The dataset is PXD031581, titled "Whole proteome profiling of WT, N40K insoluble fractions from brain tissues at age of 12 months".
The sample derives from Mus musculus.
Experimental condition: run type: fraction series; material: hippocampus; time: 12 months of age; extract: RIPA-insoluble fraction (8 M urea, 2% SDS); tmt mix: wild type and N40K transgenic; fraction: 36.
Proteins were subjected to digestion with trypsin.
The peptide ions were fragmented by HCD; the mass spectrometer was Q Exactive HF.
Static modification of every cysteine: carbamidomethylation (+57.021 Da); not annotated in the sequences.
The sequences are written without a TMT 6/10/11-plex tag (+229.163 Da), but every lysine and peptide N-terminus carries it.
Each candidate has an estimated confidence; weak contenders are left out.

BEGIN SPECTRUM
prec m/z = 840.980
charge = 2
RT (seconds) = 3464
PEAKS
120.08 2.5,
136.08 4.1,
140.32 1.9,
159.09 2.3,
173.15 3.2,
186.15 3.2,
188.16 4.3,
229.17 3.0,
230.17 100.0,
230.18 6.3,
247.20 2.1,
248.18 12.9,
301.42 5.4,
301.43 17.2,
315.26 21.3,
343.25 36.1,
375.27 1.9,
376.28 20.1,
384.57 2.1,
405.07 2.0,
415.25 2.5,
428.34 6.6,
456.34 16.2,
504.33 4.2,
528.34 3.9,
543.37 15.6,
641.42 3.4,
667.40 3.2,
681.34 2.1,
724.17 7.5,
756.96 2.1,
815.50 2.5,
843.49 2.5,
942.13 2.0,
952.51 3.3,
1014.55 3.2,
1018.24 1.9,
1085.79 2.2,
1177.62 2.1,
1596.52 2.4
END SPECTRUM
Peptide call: LISWNGNYQK - very strong
Formula: C72[13C]8H123N17[15N]2O20 | Calculated mass: 1679.9401 Da | Explained intensity: 71% | Bonds covered: 8 of 9 | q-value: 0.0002 | Protein: Echinoderm microtubule-associated protein-like 1 (Eml1, Q05BC3) | Position in protein: 483-492 | Species: Mus musculus | Neutral mass: 1679.945 Da | Residues the ladder does not order: G6-N7
Fragment matches: y1+ (376.28), y2+ (504.33), y3+ (667.40), y6+ (952.51), b1+ (343.25), b2+ (456.34), b3+ (543.37), b5+ (843.49), b7+ (1014.55), b8+ (1177.62), a1+ (315.26), a2+ (428.34), a5+ (815.50), imm Y (136.08), imm W (159.09), intact tag (230.17)